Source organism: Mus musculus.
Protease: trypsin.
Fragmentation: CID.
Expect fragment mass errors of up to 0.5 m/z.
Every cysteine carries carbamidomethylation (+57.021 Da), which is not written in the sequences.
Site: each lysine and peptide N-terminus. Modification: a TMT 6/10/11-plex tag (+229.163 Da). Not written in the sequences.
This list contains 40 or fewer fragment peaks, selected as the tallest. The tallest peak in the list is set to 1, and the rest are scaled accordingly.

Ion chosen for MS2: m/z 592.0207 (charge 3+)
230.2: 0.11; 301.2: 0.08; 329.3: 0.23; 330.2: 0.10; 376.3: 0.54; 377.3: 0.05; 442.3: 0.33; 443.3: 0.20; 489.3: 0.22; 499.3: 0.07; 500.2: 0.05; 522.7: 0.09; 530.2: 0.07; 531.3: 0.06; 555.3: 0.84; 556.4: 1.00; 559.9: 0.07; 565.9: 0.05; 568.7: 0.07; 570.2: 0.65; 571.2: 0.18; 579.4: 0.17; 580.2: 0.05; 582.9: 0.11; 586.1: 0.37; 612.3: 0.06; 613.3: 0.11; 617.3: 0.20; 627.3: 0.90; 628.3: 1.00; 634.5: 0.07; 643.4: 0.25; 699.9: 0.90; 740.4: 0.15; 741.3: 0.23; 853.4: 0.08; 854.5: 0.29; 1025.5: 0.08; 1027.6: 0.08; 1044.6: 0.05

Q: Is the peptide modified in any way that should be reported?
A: No, none.

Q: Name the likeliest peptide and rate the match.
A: ATIQDQGTLQIK - 99%

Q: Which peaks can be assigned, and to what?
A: 699.9: b11²⁺, 570.2: b9-H2O²⁺, 376.3: y1, 586.1: prec-H2O³⁺, 643.4: b4 or b10²⁺, 741.3: b5-NH3, 489.3: y2, 617.3: y3, 579.4: b9²⁺, 740.4: b5-H2O, 522.7: b8²⁺, 301.2: b1, 1027.6: b8-NH3, 634.5: b10-H2O²⁺, 1044.6: b8, 377.3: y1 isotope

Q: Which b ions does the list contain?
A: b1, b8, b9 and b11.